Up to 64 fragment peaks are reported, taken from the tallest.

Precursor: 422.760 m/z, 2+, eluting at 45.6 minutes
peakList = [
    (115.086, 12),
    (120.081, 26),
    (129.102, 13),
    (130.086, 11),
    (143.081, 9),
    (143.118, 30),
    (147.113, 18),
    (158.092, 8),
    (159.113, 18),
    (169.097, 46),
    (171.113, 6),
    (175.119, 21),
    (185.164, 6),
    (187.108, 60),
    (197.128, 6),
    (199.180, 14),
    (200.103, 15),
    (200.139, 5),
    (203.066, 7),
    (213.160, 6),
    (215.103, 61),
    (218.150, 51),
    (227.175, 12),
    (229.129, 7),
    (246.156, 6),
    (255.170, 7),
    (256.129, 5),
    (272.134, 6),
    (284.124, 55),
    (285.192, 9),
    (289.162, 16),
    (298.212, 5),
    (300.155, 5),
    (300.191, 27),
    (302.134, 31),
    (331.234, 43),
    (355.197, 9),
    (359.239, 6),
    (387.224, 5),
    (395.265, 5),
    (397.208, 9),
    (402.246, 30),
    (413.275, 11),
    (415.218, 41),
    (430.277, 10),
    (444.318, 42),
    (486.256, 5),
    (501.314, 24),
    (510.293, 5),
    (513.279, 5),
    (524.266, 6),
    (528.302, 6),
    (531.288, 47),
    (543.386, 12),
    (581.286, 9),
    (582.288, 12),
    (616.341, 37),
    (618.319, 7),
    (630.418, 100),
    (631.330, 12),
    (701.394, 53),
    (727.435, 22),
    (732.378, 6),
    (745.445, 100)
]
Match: VDSVIIAK
Confidence in the match: confident
Formula: C38H69N9O12
Calculated mass: 843.5066 Da
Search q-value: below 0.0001
Stretches of unproven order: none
Marked peaks:
* 129.102 = y1-18
* 130.086 = y1-17
* 147.113 = y1
* 185.164 = internal-VI-28
* 187.108 = a2
* 199.180 = internal-II-28
* 200.139 = y2-18
* 203.066 = internal-DS
* 213.160 = internal-VI
* 215.103 = b2
* 218.150 = y2
* 227.175 = internal-II
* 284.124 = b3-18
* 298.212 = internal-IIA
* 300.191 = internal-SVI
* 302.134 = b3
* 331.234 = y3
* 413.275 = internal-SVII
* 415.218 = internal-DSVI
* 444.318 = y4
* 543.386 = y5
* 630.418 = y6
* 727.435 = y7-18
* 745.445 = y7

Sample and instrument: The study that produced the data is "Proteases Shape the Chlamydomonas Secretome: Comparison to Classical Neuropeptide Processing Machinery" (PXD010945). Taxonomy: Chlamydomonas reinhardtii. Conditions of this sample: material: soluble secretome of mating gametes; extract: SDS-PAGE gel slice, tryptic digest. Enzymatic digestion was performed using trypsin. Data acquired on Orbitrap Fusion.